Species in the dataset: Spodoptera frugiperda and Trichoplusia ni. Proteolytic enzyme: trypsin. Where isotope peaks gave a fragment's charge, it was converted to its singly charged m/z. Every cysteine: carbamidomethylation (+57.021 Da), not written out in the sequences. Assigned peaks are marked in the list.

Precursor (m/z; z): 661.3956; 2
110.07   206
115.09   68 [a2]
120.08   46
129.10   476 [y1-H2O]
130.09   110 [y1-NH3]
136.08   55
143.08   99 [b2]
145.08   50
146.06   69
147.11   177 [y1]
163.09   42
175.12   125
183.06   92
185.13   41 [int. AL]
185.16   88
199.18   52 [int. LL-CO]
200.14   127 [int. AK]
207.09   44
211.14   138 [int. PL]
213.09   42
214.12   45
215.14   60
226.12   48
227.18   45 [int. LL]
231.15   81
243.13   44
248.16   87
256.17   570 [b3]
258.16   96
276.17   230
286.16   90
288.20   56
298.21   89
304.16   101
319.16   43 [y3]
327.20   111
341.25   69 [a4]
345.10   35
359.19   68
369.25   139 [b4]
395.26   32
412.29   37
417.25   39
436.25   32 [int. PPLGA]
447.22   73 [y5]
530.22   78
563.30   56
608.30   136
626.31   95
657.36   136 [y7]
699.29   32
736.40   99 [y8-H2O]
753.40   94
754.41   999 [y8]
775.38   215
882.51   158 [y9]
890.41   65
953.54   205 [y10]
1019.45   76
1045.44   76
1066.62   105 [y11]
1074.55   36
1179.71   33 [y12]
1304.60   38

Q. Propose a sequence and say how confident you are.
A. AALLAKPPLGAGDK (prob. 0.99)

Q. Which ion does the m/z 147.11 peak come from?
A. mz=147.11; ion=y1; description=the last residue (K), charge 1+